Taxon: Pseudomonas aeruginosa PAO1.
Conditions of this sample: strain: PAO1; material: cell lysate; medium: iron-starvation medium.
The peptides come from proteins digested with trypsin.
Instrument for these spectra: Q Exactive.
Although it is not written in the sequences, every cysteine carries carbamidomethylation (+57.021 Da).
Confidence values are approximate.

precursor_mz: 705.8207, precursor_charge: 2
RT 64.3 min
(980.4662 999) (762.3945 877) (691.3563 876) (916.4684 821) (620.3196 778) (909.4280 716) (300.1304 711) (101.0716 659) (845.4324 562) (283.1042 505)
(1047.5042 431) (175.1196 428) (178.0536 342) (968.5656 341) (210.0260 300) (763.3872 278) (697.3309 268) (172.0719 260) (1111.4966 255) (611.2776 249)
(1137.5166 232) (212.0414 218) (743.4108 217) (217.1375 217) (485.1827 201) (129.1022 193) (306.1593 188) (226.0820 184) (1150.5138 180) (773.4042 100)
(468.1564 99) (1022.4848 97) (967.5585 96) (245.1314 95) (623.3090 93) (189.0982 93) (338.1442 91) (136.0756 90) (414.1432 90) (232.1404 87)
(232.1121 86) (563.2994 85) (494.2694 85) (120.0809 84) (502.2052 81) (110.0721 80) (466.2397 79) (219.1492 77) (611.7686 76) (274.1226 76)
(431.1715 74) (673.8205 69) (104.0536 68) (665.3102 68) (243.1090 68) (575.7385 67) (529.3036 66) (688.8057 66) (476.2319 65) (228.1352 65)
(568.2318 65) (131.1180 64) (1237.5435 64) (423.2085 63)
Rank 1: GNQMAM[+15.9949]AAGSAVMR
Probability correct: 99%
Calculated monoisotopic mass: 1409.6214 Da
Error: +3.9 ppm
Share of listed intensity explained: 66%
Bond coverage: 10 of 13
Peak assignments:
imm. Q	101.0716
imm. M	104.0536
b(2)	172.0719
y(1)	175.1196
internal NQ	243.1090
b(3)-NH3	283.1042
b(3)	300.1304
y(2)	306.1593
b(4)-NH3	414.1432
b(4)	431.1715
b(5)-NH3	485.1827
b(5)	502.2052
y(5)	563.2994
y(12)-H2O++	611.2776
y(12)-NH3++	611.7686
y(6)	620.3196
precursor-CH4SO++	673.8205
y(7)	691.3563
y(8)	762.3945
y(9)-CH4SO	845.4324
y(9)	909.4280
y(10)-CH4SO	916.4684
y(10)	980.4662
y(11)-CH4SO	1047.5042
y(11)	1111.4966